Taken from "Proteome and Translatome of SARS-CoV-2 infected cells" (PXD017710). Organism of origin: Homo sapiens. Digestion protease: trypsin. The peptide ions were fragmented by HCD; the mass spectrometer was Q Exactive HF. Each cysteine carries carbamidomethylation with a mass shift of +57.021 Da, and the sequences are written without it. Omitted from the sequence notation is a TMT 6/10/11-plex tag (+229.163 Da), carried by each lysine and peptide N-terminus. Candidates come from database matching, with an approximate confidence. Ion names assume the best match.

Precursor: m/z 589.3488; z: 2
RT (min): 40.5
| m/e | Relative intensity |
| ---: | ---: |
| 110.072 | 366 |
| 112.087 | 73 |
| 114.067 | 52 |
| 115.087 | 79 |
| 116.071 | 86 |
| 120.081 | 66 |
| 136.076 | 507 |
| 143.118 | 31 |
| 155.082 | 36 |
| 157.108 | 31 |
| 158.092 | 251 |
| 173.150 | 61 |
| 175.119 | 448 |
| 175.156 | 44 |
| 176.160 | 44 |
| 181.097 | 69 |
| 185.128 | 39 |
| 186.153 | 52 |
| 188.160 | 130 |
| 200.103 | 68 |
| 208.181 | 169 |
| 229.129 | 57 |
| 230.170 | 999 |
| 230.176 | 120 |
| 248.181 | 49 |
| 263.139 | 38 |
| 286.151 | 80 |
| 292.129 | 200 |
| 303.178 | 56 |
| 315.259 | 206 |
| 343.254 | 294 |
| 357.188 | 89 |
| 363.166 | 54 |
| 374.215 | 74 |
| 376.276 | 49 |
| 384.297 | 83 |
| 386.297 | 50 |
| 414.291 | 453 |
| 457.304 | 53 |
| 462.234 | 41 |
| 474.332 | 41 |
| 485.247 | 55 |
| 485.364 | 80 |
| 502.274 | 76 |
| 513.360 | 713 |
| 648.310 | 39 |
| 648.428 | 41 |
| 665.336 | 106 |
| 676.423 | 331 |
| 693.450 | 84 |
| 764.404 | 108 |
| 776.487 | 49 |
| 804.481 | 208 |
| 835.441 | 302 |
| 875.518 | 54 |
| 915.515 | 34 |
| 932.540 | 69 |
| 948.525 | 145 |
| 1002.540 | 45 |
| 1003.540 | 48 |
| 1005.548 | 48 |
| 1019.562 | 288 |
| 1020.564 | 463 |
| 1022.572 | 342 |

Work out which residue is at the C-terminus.
Arginine (R).

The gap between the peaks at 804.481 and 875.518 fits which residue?
The difference is 71.037, which corresponds to alanine (A), residue mass 71.037.

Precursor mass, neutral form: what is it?
1176.683 Da [(m/z − 1.00728) × 2].

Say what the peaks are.
imm(R-NH3) = 112.087 | imm(Y) = 136.076 | y1-H2O = 157.108 | y1-NH3 = 158.092 | y1 = 175.119 | int(QA) = 200.103 | y2-NH3 = 229.129 | tag ion = 230.170 | int(VY) = 263.139 | y3-NH3 = 286.151 | int(YQ) = 292.129 | y3 = 303.178 | a1 = 315.259 | b1 = 343.254 | y4-NH3 = 357.188 | int(YQA) = 363.166 | y4 = 374.215 | a2 = 386.297 | b2 = 414.291 | int(AVYQ) = 462.234 | y5-NH3 = 485.247 | a3 = 485.364 | y5 = 502.274 | b3 = 513.360 | y6-NH3 = 648.310 | a4 = 648.428 | y6 = 665.336 | b4 = 676.423 | y7 = 764.404 | a5 = 776.487 | b5 = 804.481 | y8 = 835.441 | b6 = 875.518 | b7-NH3 = 915.515 | b7 = 932.540

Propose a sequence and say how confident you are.
1. LAVYQAGAR (99%)

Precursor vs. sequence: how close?
That is an error of +1.1 ppm, since the calculated m/z is 589.3482.

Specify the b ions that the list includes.
b1, b2, b3, b4, b5, b6 and b7.